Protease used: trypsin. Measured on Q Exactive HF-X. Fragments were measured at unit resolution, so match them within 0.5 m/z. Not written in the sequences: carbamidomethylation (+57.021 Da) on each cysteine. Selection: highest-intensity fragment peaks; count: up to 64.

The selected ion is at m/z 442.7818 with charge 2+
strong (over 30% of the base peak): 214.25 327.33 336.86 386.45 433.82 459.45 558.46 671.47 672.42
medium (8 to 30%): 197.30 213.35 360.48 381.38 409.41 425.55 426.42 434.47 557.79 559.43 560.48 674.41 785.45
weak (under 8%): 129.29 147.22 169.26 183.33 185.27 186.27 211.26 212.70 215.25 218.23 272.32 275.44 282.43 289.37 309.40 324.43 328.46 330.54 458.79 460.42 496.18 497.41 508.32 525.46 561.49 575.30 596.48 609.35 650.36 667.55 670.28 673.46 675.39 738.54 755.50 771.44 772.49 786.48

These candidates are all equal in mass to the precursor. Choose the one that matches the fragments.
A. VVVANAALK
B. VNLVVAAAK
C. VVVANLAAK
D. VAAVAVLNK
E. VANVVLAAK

(B)

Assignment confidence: confident, 99%
Annotated peaks: 147.22 [y1], 197.30 [b2-NH3], 214.25 [b2], 218.23 [y2], 289.37 [y3], 309.40 [b3-H2O], 327.33 [b3], 360.48 [y4], 409.41 [b4-NH3], 426.42 [b4], 433.82 [prec-H2O++], 459.45 [y5], 460.42 [y5 iso1], 525.46 [b5], 558.46 [y6], 559.43 [y6 iso1], 596.48 [b6], 667.55 [b7], 671.47 [y7], 672.42 [y7 iso1], 738.54 [b8]